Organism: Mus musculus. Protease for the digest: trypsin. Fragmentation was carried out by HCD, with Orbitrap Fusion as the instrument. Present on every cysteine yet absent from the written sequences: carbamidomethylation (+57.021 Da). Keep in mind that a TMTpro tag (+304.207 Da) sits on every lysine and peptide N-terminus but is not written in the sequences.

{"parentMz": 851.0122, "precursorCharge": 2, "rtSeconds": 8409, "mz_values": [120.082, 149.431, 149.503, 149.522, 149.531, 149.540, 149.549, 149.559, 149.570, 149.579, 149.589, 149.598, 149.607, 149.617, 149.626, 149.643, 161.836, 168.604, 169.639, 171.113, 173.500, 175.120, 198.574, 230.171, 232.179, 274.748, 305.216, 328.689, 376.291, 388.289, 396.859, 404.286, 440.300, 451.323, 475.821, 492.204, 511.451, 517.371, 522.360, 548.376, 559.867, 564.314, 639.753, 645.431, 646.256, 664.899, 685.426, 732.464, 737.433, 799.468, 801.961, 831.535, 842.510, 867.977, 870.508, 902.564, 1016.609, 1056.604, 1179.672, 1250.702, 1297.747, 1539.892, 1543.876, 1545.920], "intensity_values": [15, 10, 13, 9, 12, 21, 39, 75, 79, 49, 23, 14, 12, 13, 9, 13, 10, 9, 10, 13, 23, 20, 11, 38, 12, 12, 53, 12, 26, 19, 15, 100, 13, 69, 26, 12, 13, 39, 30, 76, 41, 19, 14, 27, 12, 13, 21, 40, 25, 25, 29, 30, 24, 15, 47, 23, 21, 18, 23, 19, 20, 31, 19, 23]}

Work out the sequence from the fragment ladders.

The uncharged mass of the precursor at m/z 851.0122 (2+) is 1700.010 Da.

y fragments, read from the C-terminus, starting with one water and one proton (19.018):
y1 451.323: +432.305 = K(+304.21)
y2 522.360: +71.037 = A
y3 685.426: +163.066 = Y
y4 799.468: +114.042 = N
y5 870.508: +71.040 = A
y ion 1056.604: +186.096 = a gap, perhaps W, or S + V
y ion 1297.747: +241.143 = a gap, perhaps L/I + Q
From the last y ion to the intact peptide (MH+): 403.27 = V with the terminal +304.21

b series | from N-terminus | start H+ (1.007):
b1 404.286: +403.279 = V with the terminal +304.21
b2 517.371: +113.085 = L/I
b3 645.431: +128.060 = Q
b4 732.464: +87.033 = S
b5 831.535: +99.071 = V
b6 902.564: +71.029 = A
b7 1016.609: +114.045 = N
b8 1179.672: +163.063 = Y
b9 1250.702: +71.030 = A
Gap from the last b ion to MH+ - H2O: 432.30 = K(+304.21)

The peptide that matches is VIQSVANYAK, with a calculated mass of 1700.012 Da. The mass differences alone cannot distinguish L from I.

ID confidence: 0.99
Fragment assignments: 305.216: tag ion | 376.291: a1 | 404.286: b1 | 451.323: y1 | 517.371: b2 | 522.360: y2 | 645.431: b3 | 685.426: y3 | 732.464: b4 | 799.468: y4 | 831.535: b5 | 842.510: parent-17(2+) | 870.508: y5 | 902.564: b6 | 1016.609: b7 | 1056.604: y7 | 1179.672: b8 | 1250.702: b9 | 1297.747: y9